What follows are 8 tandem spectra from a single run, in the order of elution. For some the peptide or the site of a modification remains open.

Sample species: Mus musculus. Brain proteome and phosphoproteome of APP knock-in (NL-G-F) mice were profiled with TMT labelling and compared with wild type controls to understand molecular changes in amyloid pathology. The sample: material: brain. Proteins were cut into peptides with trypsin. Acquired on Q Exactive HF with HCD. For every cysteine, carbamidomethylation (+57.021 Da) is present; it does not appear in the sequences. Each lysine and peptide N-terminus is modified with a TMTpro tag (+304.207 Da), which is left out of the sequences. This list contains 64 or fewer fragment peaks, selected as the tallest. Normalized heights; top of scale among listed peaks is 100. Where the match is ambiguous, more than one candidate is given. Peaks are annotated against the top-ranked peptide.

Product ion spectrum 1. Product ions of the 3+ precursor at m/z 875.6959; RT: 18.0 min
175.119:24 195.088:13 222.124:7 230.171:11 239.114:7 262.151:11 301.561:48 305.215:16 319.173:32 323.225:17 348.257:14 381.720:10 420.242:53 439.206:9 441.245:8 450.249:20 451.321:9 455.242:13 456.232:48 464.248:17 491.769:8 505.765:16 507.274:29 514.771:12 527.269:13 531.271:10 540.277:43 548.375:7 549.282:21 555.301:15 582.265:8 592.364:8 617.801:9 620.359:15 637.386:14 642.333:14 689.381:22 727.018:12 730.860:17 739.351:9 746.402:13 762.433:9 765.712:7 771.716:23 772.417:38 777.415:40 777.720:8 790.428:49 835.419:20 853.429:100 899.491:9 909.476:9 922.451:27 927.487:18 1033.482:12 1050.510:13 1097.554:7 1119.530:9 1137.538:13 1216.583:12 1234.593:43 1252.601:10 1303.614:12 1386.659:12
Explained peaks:
y1 +R: 175.12
y2 +S: 262.15
y3 +G: 319.17
y4 +H: 456.23
y5 +V: 555.30
y6 +S: 642.33
y8 +PN: 853.43
b1 +D: 420.24
b2 +S: 507.27
b3 +L: 620.36
y4-17: 439.21
y7-17: 739.35
y8-18: 835.42
y9-98: 922.45
y10-98: 1050.51
y11-98: 1137.54
y12-98: 1234.59
y12-98^2: 617.80
b4-98: 689.38
b5-98: 790.43
b6-98: 927.49
b6-98^2: 464.25
b7-98^2: 514.77
a3: 592.36
internal-HG: 195.09
internal-TH: 239.11
whole tag: 305.22
Possible peptides:
  DSLS[+79.9663]THTS[+79.9663]PSQS[+79.9663]PNSVHGSR, moderate, 65%
  DSLST[+79.9663]HTS[+79.9663]PSQS[+79.9663]PNSVHGSR, very low, 30%
The site of the modification is ambiguous.
From protein: Rabenosyn-5 (Rbsn, Q80Y56)
Precursor neutral mass: 2624.066 Da

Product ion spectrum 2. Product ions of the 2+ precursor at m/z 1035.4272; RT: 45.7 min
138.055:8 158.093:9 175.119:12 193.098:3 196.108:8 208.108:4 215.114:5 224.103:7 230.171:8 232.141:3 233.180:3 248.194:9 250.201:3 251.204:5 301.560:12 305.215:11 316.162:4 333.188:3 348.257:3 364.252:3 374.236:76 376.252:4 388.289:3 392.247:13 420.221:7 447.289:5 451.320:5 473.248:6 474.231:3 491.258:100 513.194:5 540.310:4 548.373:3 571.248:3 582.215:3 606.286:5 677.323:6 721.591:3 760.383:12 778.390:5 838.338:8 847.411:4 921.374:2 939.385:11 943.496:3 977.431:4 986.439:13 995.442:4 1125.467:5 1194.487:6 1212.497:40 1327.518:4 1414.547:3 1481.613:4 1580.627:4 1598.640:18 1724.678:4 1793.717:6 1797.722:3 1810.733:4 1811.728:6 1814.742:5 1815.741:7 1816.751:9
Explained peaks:
y1 +R: 175.12
y2 +G: 232.14
y3 +T: 333.19
y4 +S: 420.22
y5 +A: 491.26
y6 +D: 606.29
y7 +A: 677.32
b1 +S: 392.25
b5: 778.39
y1-17: 158.09
y2-17: 215.11
y3-17: 316.16
y5-18: 473.25
y5-17: 474.23
y9-17: 921.37
b5-18: 760.38
b6-98: 847.41
a1: 364.25
whole tag: 305.22
Possible peptides:
  SPSSDS[+79.9663]WTCADASTGR as its M+1 isotope, moderate, 65%
  SPSS[+79.9663]DSWTCADASTGR as its M+1 isotope, very low, 10%
  S[+79.9663]PSSDSWTCADASTGR as its M+1 isotope, very low, 5%
  SPS[+79.9663]SDSWTCADASTGR as its M+1 isotope, very low, 5%
The site of the modification is ambiguous.
From protein: ADP-ribosylation factor GTPase-activating protein 1 (Arfgap1, Q9EPJ9)
Precursor neutral mass: 2068.840 Da (M+1 peak)

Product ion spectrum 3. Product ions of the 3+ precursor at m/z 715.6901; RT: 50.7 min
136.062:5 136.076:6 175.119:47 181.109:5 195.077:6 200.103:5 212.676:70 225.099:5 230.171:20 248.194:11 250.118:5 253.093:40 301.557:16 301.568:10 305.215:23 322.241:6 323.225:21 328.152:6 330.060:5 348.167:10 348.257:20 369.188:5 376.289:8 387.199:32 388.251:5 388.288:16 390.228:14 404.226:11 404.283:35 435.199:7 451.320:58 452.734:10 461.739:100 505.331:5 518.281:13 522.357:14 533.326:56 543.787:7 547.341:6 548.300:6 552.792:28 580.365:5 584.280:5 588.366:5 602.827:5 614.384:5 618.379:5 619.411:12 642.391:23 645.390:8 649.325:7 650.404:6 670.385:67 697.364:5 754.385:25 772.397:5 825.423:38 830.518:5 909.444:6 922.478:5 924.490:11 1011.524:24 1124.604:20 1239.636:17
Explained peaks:
y1 +R: 175.12
y3 +PD: 387.20
b1 +V: 404.28
b2 +E: 533.33
b3 +H: 670.39
b4^2 +H: 404.23
b5 +D: 922.48
b5^2: 461.74
b6^2 +L: 518.28
y3-18: 369.19
y5-98: 584.28
y6-98: 697.36
y7-98: 754.39
y8-98: 825.42
y9-98: 924.49
y10-98: 1011.52
y11-98: 1124.60
y12-98: 1239.64
b5-18^2: 452.73
b7-18^2: 552.79
a1: 376.29
a2: 505.33
a3: 642.39
internal-HD-28: 225.10
internal-HD: 253.09
whole tag: 305.22
Possible peptides:
  VEHHDLSVAGLQS[+79.9663]PDR as its M+1 isotope, very high, 98%
Monoisotopic mass: 2143.0384 Da
From protein: Rho guanine nucleotide exchange factor 12 (Arhgef12, Q8R4H2)
Precursor neutral mass: 2144.048 Da (M+1 peak)

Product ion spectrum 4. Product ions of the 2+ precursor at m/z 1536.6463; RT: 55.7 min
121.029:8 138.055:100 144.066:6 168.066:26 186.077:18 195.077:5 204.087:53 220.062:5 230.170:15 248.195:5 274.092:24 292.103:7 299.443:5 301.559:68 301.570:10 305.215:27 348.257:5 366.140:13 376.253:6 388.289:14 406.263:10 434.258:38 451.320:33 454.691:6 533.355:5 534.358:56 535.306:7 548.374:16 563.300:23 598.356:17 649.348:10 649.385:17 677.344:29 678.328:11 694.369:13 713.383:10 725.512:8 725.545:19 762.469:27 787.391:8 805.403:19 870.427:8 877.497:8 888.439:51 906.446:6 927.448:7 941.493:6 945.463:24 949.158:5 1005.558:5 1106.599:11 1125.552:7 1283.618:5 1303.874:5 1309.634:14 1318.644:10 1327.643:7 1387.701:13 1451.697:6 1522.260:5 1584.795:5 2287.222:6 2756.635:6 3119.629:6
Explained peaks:
y1 +K: 451.32
y2 +M[+15.9949]: 598.36
y3 +D: 713.38
y5 +DL: 941.49
b1 +E: 434.26
b2 +E: 563.30
b3 +N: 677.34
b4 +Q: 805.40
b5 +T: 906.45
y2-64: 534.36
y3-64: 649.39
y4-64: 762.47
y5-64: 877.50
y6-64: 1005.56
y7-64: 1106.60
y10-98: 1451.70
b4-18: 787.39
b5-18: 888.44
b6-18: 945.46
a1: 406.26
a2: 535.31
a3: 649.35
whole tag: 305.22
Possible peptides:
  EENQTGPT[+79.9663]TT[+79.9663]PS[+79.9663]DTQDLDM[+15.9949]K, very low, 15%
  EENQTGPTT[+79.9663]T[+79.9663]PS[+79.9663]DTQDLDM[+15.9949]K, very low, 15%
  EENQTGPTT[+79.9663]T[+79.9663]PSDT[+79.9663]QDLDM[+15.9949]K, very low, 15%
  EENQTGPT[+79.9663]TT[+79.9663]PSDT[+79.9663]QDLDM[+15.9949]K, very low, 15%
The site of the modification is ambiguous.
Precursor neutral mass: 3071.278 Da

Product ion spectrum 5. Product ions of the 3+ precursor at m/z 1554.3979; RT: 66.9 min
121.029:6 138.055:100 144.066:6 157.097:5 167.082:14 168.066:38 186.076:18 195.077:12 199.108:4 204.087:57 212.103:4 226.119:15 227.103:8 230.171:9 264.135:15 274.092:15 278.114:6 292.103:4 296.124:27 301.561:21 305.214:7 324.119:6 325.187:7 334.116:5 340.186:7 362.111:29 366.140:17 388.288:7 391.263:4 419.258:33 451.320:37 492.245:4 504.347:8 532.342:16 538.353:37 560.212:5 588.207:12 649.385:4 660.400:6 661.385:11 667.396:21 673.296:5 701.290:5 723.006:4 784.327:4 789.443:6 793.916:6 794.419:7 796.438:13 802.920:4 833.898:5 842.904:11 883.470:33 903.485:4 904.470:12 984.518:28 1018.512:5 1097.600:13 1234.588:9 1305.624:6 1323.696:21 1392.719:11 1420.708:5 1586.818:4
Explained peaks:
y1 +K: 451.32
y2 +S: 538.35
y3 +E: 667.40
y4 +E: 796.44
y5 +S: 883.47
y6 +T: 984.52
y7 +L: 1097.60
y9 +PE: 1323.70
y12^2 +PPS: 802.92
b1 +N: 419.26
b2 +I: 532.34
b3 +Q[+0.9840]: 661.39
b4 +Q: 789.44
b5 +D: 904.47
b6 +N: 1018.51
b8 +SE: 1234.59
b9 +A: 1305.62
y3-18: 649.39
y10-18: 1392.72
y12-18: 1586.82
y12-18^2: 793.92
a1: 391.26
a2: 504.35
internal-PQV: 325.19
internal-PEL: 340.19
whole tag: 305.21
y12-18^2 isotope: 794.42
Possible peptides:
  NIQ[+0.9840]QDNSEAGT[+79.9663]QPQVQTDGQQTSQSPPSPELTSEESK as its M+1 isotope, low, 45%
  NIQQ[+0.9840]DNSEAGT[+79.9663]QPQVQTDGQQTSQSPPSPELTSEESK as its M+1 isotope, low, 40%
From protein: Heat shock protein 105 kDa (Hsph1, Q61699)
Precursor neutral mass: 4660.172 Da (M+1 peak)

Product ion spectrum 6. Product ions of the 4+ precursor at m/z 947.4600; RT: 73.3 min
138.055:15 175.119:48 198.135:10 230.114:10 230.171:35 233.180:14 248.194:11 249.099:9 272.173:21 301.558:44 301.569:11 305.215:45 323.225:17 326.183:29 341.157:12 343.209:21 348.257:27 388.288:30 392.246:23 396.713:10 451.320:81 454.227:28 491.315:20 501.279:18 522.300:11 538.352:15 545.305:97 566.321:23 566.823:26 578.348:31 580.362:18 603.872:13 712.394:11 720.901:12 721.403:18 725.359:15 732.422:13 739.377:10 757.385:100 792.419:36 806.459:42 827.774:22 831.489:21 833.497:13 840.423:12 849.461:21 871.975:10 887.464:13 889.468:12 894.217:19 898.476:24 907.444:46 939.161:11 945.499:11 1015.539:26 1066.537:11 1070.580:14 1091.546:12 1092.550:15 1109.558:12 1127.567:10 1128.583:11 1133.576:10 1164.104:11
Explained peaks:
y1 +R: 175.12
y3 +PA: 343.21
y5 +TT: 545.31
y7 +PD: 757.39
b1 +S: 392.25
b4 +RED: 792.42
b4^2: 396.71
b5 +D: 907.44
b5^2: 454.23
b7^2 +TK: 720.90
b14^2: 1070.58
y3-17: 326.18
y7-18: 739.38
y8-98: 840.42
y11-98: 1109.56
b7-17^2: 712.39
whole tag: 305.22
b7^2 isotope: 721.40
Possible peptides:
  SREDDTKPFGLAVDDRS[+79.9663]PATT[+79.9663]PDTTPAR as its M+2 isotope, high, 85%
Monoisotopic mass: 3783.8003 Da
From protein: 480-kDa ankyrinG (Ank3, W6PPR4)
Precursor neutral mass: 3785.811 Da (M+2 peak)

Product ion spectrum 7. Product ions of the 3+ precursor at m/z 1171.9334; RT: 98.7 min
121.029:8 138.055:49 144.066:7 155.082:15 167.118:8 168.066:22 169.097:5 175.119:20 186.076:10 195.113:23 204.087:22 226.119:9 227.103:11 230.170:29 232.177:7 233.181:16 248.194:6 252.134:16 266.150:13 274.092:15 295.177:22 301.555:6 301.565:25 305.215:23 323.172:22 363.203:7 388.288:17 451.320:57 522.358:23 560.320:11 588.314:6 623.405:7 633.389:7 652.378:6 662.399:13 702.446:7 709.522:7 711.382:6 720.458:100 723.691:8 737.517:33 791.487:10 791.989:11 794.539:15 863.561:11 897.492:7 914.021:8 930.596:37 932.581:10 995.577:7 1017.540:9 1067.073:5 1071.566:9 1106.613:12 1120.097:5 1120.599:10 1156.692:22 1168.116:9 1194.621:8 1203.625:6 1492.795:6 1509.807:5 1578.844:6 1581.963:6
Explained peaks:
y1 +K: 451.32
y2 +A: 522.36
y3 +T: 623.41
y4 +P: 720.46
y6 +PL: 930.60
y8 +PE: 1156.69
y12: 1581.96
y12^2: 791.49
b1 +K: 737.52
b2 +G: 794.54
y4-18: 702.45
y18-17^2: 1120.10
b3-98: 863.56
a1: 709.52
whole tag: 305.22
y12^2 isotope: 791.99
y18-17^2 isotope: 1120.60
Possible peptides:
  KGS[+79.9663]S[+79.9663]EESVDEDRGLVPEPLPTAK as its M+1 isotope, low, 45%
  KGS[+79.9663]SEES[+79.9663]VDEDRGLVPEPLPTAK as its M+1 isotope, very low, 30%
  KGSS[+79.9663]EES[+79.9663]VDEDRGLVPEPLPTAK as its M+1 isotope, very low, 15%
The site of the modification is ambiguous.
From protein: Ankyrin-2 (Ank2, Q8C8R3)
Precursor neutral mass: 3512.778 Da (M+1 peak)

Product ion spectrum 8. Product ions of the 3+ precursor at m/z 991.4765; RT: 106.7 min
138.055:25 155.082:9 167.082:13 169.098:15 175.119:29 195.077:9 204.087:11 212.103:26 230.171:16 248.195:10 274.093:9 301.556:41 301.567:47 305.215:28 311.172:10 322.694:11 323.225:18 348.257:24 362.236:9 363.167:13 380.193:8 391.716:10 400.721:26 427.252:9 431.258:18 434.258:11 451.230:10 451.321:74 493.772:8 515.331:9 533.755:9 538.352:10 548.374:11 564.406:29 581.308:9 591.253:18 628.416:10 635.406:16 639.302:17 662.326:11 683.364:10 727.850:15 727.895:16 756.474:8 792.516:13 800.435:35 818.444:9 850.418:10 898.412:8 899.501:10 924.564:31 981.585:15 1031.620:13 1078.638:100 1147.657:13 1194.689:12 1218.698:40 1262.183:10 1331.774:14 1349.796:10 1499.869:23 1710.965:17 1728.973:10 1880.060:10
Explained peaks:
y1 +R: 175.12
y4 +QLV: 515.33
y5 +L: 628.42
y6 +Q: 756.47
y8 +PA: 924.56
y9 +G: 981.59
y10 +P: 1078.64
b1 +G: 362.24
y11-98: 1147.66
y12-98: 1218.70
y13-98: 1331.77
y15-98: 1499.87
y17-98: 1710.97
b2-98: 431.26
b4-98^2: 322.69
b4-17^2: 363.17
b6-98: 898.41
b8-98^2: 533.76
b10-98^2: 639.30
internal-PAPN: 380.19
internal-PGPAQ: 451.23
whole tag: 305.22
Possible peptides:
  GS[+79.9663]GRSS[+79.9663]PAPNPALAS[+79.9663]PGPAQLQLVR, moderate, 75%
  GS[+79.9663]GRS[+79.9663]SPAPNPALAS[+79.9663]PGPAQLQLVR, very low, 20%
The site of the modification is ambiguous.
From protein: KN motif and ankyrin repeat domain-containing protein 3 (Kank3, Q9Z1P7)
Precursor neutral mass: 2971.408 Da